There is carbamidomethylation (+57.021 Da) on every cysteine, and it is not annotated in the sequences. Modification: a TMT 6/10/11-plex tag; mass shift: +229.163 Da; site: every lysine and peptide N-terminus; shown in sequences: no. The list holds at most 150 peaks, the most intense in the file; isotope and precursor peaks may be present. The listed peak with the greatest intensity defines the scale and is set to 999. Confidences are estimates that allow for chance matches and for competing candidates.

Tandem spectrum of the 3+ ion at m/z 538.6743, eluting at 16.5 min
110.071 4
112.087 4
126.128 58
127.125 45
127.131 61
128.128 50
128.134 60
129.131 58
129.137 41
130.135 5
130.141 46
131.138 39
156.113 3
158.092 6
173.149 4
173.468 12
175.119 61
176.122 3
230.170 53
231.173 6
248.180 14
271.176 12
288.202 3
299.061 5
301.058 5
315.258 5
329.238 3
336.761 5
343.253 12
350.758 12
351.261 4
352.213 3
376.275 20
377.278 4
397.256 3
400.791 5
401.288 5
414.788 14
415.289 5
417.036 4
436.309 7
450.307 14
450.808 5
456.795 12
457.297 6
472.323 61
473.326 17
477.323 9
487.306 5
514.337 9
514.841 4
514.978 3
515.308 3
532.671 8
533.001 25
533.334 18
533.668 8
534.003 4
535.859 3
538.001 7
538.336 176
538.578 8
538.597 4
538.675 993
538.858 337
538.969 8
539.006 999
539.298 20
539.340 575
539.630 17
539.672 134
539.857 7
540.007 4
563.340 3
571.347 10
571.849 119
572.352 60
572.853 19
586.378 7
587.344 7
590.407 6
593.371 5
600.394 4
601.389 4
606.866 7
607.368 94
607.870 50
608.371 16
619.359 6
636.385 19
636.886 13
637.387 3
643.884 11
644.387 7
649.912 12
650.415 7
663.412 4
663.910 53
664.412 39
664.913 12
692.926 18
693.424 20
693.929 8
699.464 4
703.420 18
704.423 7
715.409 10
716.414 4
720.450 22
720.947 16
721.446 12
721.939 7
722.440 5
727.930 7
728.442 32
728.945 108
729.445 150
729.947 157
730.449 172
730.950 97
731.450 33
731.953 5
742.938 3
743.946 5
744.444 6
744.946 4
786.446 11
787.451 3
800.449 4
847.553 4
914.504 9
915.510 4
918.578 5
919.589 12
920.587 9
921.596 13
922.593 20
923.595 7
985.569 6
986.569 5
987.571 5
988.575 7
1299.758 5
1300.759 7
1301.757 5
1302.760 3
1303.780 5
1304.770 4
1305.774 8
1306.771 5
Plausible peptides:
1) LKQAQDAIIR | 0.99
Formula: C66[13C]8H130N18[15N]2O19 | Calculated mass: 1613.0030 Da | Bond coverage: 9 of 9 | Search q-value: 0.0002 | Protein: Uncharacterized protein (CTHT_0060200, G0SEZ1) | Residues whose order the peaks leave open: none
What each peak is: immonium R-NH3 (112.087); reporter (126.128); reporter (127.125); reporter (127.131); reporter (128.128); reporter (128.134); reporter (129.131); reporter (129.137); reporter (130.135); reporter (130.141); reporter (131.138); y1-NH3+ (158.092); y1+ (175.119); y1+ isotope (176.122); cleaved tag (230.170); cleaved tag isotope (231.173); y2-NH3+ (271.176); y2+ (288.202); a1+ (315.258); b1+ (343.253); b2++ (350.758); b2++ isotope (351.261); y3+ (401.288); b3++ (414.788); b3++ isotope (415.289); b4++ (450.307); b4++ isotope (450.808); y4+ (472.323); y4+ isotope (473.326); b5++ (514.337); b5++ isotope (514.841); p-H2O+++ (532.671); p-NH3+++ (533.001); p-NH3+++ isotope (533.334); p-NH3+++ 2nd isotope (533.668); p-NH3+++ 3rd isotope (534.003); p+++ (538.675); p+++ isotope (539.006); p+++ 2nd isotope (539.340); p+++ 3rd isotope (539.672); b6-NH3++ (563.340); b6++ (571.849); b6++ isotope (572.352); b6++ 2nd isotope (572.853); b7++ (607.368); b7++ isotope (607.870); b7++ 2nd isotope (608.371); y9++ (636.385); y9++ isotope (636.886); y9++ 2nd isotope (637.387); b8++ (663.910); b8++ isotope (664.412); b8++ 2nd isotope (664.913); y6+ (715.409); y6+ isotope (716.414); b9++ (720.450); b9++ isotope (720.947); b9++ 2nd isotope (721.446); y7+ (786.446); y7+ isotope (787.451); y8+ (914.504); y8+ isotope (915.510)

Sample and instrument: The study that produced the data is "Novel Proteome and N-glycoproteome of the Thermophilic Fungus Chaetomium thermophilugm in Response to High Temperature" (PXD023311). Biological source: Thermochaetoides thermophila. The protease here was trypsin. MS2 spectra: HCD, acquired on Q Exactive Plus.